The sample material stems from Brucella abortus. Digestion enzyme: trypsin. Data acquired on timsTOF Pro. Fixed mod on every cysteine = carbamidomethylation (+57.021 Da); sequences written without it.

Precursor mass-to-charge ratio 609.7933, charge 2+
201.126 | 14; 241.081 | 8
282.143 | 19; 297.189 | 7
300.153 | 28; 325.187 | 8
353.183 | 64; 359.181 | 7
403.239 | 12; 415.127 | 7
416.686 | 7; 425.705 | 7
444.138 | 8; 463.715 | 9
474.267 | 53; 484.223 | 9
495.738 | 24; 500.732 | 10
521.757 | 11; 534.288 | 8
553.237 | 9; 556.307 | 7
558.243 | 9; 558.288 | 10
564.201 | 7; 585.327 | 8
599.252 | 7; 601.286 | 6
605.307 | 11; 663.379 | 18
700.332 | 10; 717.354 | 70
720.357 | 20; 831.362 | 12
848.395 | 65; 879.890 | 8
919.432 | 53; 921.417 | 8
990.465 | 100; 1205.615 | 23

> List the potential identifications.
#1 EVAAMNEGIER, 0.99

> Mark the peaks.
474.267 y4, 717.354 y6, 359.181 y6++, 848.395 y7, 919.432 y8, 990.465 y9, 495.738 y9++, 300.153 b3, 700.332 y6-NH3, 831.362 y7-NH3, 282.143 b3-H2O, 353.183 b4-H2O, 484.223 b5-H2O, 599.252 b6-NH3, 201.126 a2, 601.286 parent-NH3++

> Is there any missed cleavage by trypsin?
None were missed.

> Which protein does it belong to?
Kinesin (BruAb1_1029, Q57DA5), residues 281 to 291.

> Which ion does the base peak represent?
m/z 990.465, ion y9, the last 9 residues (AAMNEGIER), charge 1+.

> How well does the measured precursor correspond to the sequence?
The calculated m/z is 609.7928, so the error is +0.8 ppm.